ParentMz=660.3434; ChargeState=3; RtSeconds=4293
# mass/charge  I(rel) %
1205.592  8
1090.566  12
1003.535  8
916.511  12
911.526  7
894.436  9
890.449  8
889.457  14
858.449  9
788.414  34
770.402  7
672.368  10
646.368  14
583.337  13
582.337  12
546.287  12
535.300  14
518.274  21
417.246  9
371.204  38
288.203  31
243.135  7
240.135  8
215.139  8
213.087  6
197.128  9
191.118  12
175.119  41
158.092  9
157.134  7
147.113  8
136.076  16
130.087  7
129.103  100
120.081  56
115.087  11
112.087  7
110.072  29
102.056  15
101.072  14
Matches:
  RVDFKQDSSKELEELR, 99%
Modifications: none
Formula: C84H139N25O30
Share of listed intensity explained: 58%
Bonds covered: 12 of 15
Protein match: Spliceosome associated factor 3, U4/U6 recycling protein (SART3, Q15020)
Residues: 431-446
Taxon: Homo sapiens
Order not shown by the fragments: R1-D3, E11-L12
Assigned peaks:
m/z 175.12: y1+
m/z 288.20: y2+
m/z 417.25: y3+
m/z 546.29: y4+
m/z 788.41: y6+
m/z 916.51: y7+
m/z 1003.54: y8+
m/z 1090.57: y9+
m/z 1205.59: y10+
m/z 371.20: b3+
m/z 518.27: b4+
m/z 646.37: b5+
m/z 889.46: b7+
m/z 158.09: y1-NH3+
m/z 770.40: y6-H2O+
m/z 120.08: b2-NH3++
m/z 894.44: b15-NH3++
m/z 215.14: EL-CO internal
m/z 243.14: EL internal
m/z 101.07: immonium Q
m/z 102.06: immonium E
m/z 112.09: immonium R-NH3

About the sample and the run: Sample source (organism): Homo sapiens. Protease for the digest: trypsin. These are HCD spectra.